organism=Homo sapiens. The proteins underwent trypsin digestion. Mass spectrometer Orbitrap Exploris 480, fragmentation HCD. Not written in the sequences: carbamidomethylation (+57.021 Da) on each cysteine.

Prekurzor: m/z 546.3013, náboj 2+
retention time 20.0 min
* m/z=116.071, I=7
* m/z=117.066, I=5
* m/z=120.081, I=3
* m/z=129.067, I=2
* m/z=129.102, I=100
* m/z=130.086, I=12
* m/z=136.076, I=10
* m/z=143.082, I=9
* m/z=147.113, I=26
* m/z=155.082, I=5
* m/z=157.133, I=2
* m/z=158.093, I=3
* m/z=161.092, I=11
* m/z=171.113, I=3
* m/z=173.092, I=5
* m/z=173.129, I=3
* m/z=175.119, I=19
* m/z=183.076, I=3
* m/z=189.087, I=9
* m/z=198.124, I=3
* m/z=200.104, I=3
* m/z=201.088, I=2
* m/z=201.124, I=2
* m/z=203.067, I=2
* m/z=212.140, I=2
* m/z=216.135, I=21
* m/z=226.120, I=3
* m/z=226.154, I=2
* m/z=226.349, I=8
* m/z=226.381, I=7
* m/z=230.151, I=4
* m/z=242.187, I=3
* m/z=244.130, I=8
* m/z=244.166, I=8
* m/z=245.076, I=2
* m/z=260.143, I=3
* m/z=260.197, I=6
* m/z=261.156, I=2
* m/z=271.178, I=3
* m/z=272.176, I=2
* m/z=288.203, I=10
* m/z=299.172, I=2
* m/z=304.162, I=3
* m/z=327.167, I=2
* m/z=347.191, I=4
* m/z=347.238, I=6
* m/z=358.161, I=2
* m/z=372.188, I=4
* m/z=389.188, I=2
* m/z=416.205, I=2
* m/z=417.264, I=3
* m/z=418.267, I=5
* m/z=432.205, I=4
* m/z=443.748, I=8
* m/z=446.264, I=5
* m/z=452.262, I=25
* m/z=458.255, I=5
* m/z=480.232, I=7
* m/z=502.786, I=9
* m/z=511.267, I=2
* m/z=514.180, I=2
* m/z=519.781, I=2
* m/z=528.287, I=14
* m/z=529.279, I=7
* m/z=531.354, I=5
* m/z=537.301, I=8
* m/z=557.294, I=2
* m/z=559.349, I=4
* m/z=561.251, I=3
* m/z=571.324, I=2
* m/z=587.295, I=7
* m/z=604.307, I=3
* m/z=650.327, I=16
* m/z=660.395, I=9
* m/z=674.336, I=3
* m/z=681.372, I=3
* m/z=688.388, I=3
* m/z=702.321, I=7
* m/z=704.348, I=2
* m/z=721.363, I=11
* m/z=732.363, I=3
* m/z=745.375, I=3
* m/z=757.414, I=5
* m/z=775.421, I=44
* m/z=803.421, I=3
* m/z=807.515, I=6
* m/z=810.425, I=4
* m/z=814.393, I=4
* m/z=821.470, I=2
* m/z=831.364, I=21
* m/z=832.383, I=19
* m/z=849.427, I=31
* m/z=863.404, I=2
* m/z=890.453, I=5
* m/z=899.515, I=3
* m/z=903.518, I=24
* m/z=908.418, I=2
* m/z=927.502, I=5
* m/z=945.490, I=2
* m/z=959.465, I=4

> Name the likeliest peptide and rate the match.
STKDELASLK [99%]

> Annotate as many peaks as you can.
129.10 = y1-H2O; 130.09 = y1-NH3; 147.11 = y1; 161.09 = a2; 189.09 = b2; 242.19 = y2-H2O; 260.20 = y2; 299.17 = b3-H2O; 358.16 = int. DEL; 418.27 = y4; 432.21 = b4; 443.75 = y8-NH3(2+); 452.26 = y8(2+); 502.79 = y9(2+); 531.35 = y5; 537.30 = prec-H2O(2+); 561.25 = b5; 660.40 = y6; 674.34 = b6; 745.38 = b7; 757.41 = y7-H2O; 775.42 = y7; 814.39 = b8-H2O; 903.52 = y8; 945.49 = b9

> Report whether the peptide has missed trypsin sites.
1 (after K3).

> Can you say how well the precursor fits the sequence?
With a calculated m/z of 546.3008, the error comes to +1.0 ppm.